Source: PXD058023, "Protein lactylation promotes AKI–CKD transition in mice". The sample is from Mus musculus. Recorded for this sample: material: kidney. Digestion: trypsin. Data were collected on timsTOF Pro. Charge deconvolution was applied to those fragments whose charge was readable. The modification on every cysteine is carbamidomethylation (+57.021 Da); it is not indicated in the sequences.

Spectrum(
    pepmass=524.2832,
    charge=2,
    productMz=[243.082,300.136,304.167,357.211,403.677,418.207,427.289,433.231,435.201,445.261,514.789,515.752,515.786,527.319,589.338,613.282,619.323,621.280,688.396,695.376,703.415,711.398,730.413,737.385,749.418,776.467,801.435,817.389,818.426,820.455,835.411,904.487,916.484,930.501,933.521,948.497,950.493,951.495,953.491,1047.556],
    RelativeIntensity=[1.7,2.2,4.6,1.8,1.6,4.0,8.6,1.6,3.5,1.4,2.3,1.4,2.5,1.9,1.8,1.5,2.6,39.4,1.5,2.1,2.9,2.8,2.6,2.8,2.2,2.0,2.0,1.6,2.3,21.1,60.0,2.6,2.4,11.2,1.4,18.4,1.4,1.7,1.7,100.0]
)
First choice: VLK[hydroxyisobutyryl]WMER
How sure: good
Monoisotopic mass: 1046.5583 Da
Precursor mass error: -6.1 ppm
Backbone bonds with an ion: 4 of 6
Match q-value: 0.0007
Measured neutral mass: 1046.552 Da
Order not shown by the fragments: M5-R7
Annotated peaks: 418.21 y5 2+ | 427.29 b3 | 435.20 y3 | 621.28 y4 | 817.39 y5-H2O | 835.41 y5 | 948.50 y6 | 1047.56 precursor